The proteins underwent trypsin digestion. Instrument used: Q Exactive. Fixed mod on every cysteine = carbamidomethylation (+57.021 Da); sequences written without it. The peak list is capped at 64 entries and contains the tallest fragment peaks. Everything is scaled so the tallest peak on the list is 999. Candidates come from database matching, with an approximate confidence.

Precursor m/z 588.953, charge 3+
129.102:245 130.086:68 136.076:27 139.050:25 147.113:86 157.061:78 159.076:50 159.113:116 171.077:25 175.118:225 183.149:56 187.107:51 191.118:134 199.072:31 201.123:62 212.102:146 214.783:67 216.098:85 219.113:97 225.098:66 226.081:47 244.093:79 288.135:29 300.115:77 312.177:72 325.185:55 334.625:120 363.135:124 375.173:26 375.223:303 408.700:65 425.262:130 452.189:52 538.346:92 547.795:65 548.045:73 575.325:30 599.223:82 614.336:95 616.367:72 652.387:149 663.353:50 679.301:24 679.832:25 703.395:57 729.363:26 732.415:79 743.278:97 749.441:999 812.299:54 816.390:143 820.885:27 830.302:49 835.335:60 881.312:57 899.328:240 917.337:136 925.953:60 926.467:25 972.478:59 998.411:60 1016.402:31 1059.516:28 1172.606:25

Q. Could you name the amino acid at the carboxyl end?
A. Arginine (R)

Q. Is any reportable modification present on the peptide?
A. Yes. Mods: oxidation on M5.

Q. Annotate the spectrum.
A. 175.118 is y1 +R | 312.177 is y2 +H | 425.262 is y3 +L | 538.346 is y4 +I | 652.387 is y5 +N | 749.441 is y6 +P | 375.223 is y6(2+) | 452.189 is b4 | 599.223 is b5 +M[Oxidation] | 300.115 is b5(2+) | 743.278 is b7 +SG | 830.302 is b8 +S | 917.337 is b9 +S | 1016.402 is b10 +V | 732.415 is y6-NH3 | 334.625 is b6-H2O(2+) | 363.135 is b7-H2O(2+) | 812.299 is b8-H2O | 899.328 is b9-H2O | 159.113 is internal SV-CO | 187.107 is internal SV | 212.102 is internal PN | 325.185 is internal PNI | 575.325 is internal PNILH

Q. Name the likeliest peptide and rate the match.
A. HGQEM[Oxidation]SGSSVPNILHR
Est. probability: 0.99
Next best: nothing close